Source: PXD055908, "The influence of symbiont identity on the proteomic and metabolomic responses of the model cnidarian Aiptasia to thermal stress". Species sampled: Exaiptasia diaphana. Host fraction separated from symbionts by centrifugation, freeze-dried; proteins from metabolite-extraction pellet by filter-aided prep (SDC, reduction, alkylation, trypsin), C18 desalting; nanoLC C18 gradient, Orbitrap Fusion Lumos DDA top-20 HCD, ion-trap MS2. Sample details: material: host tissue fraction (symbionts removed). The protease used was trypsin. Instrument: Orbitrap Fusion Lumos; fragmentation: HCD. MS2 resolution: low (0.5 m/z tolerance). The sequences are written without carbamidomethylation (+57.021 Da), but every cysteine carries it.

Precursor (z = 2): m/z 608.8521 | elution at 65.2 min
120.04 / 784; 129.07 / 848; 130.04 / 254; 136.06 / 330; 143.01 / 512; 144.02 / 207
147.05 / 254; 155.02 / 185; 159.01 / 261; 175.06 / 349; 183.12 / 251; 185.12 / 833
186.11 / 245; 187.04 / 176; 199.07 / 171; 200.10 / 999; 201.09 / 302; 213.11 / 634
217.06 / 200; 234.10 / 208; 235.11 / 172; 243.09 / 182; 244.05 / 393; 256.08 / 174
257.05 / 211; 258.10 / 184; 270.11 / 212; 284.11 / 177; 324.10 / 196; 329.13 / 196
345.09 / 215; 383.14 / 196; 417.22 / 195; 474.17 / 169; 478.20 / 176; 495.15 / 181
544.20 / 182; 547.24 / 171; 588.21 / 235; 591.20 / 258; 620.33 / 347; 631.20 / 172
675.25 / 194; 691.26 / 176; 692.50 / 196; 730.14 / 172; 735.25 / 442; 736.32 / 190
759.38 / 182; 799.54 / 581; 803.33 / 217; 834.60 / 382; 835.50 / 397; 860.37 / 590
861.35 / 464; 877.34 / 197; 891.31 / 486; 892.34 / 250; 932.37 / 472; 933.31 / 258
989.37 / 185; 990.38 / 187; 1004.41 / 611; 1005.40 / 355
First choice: IVLGVFGDTAPK
Confidence: near certain
Mods: none
Calculated mass: 1215.6863 Da
Bond coverage: 7 of 11
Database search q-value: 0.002
Annotation: 147.05 y1, 244.05 y2, 588.21 y6, 735.25 y7, 891.31 y9, 1004.41 y10, 213.11 b2, 383.14 b4, 129.07 y1-H2O, 185.12 a2, 120.04 F immonium, 736.32 y7 M+1, 892.34 y9 M+1, 1005.40 y10 M+1